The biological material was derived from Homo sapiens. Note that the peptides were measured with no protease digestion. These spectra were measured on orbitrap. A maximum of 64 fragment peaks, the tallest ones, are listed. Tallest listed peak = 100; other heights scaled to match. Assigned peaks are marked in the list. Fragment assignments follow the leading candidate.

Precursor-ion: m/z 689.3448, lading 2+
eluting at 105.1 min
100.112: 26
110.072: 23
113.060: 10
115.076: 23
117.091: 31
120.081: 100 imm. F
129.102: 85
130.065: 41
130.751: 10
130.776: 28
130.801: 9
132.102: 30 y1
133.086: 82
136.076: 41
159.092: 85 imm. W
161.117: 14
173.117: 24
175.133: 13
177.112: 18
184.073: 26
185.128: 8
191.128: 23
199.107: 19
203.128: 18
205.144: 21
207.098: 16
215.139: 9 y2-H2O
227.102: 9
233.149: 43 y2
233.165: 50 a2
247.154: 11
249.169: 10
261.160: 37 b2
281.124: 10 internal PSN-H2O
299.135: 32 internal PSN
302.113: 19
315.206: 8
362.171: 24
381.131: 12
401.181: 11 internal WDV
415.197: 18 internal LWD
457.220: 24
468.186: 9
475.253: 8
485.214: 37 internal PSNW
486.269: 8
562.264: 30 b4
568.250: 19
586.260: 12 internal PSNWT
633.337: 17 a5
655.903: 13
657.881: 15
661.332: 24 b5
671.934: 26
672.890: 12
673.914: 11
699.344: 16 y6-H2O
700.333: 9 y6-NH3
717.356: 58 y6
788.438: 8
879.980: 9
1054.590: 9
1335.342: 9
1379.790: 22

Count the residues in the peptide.
Peptide length = 11 residues.

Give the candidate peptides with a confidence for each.
FLWDVPSNWTL 99%